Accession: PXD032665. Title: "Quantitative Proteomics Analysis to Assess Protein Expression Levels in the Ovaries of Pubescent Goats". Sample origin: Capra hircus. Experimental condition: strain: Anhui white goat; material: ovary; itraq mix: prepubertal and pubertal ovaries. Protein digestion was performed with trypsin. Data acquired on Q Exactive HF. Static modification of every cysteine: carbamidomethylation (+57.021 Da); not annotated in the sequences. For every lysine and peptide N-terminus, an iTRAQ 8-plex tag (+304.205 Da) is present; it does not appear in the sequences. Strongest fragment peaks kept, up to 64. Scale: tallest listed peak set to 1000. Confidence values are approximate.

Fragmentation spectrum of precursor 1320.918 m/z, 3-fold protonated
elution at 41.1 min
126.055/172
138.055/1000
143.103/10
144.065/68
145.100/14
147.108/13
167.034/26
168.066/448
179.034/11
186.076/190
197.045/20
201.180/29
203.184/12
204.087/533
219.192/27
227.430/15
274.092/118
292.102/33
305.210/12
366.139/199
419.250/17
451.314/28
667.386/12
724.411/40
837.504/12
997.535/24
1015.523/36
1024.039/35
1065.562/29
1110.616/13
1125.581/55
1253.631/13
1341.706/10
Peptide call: N(HexNAc4Hex5NeuAc1)SSLCALCIGSEK, probability 0.90
Chemical formula: C144[13C]14H266N28[15N]2O81S2 | Cleavages seen: 8 of 12 | Measured neutral mass: 3959.732 Da | Order not fixed by the main ion series: S2-L4, C5-A6, S11-E12
Marked peaks:
ox HexNAc fragment	138.055
ox HexNAc fragment	144.065
ox HexNAc-2H2O	168.066
ox HexNAc-H2O	186.076
ox HexNAc	204.087
ox NeuAc-H2O	274.092
ox NeuAc	292.102
whole tag	305.210
ox HexHexNAc	366.139
b1	419.250
y1	451.314
y3	667.386
y4	724.411
y5	837.504
y6	997.535
Y0 2+	1024.039
y7	1110.616
Y1 2+	1125.581
y9	1341.706